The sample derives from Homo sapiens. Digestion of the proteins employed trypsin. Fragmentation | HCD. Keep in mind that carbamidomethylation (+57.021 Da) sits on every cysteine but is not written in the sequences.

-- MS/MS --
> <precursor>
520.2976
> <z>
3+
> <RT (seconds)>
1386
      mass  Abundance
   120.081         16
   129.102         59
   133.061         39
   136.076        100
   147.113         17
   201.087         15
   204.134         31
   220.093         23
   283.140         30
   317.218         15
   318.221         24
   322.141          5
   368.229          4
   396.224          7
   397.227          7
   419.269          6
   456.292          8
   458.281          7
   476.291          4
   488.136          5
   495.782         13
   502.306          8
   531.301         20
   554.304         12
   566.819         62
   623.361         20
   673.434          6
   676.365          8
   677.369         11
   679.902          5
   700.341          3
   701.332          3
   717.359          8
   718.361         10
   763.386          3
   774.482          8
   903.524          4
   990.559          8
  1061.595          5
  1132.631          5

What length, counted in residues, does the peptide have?
The peptide has 14 residues.

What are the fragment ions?
147.113 y1 +K; 673.434 y5; 774.482 y6 +T; 903.524 y7 +E; 990.559 y8 +S; 495.782 y8^2; 1061.595 y9 +A; 531.301 y9^2; 1132.631 y10 +A; 566.819 y10^2; 623.361 y11^2 +I; 679.902 y12^2 +L; 201.087 b2 +EA; 129.102 y1-H2O

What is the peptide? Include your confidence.
EALIAASETLKERK
Match probability: 99%

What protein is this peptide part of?
Structural maintenance of chromosomes protein 4 (SMC4, Q9NTJ3), residues 525 to 538.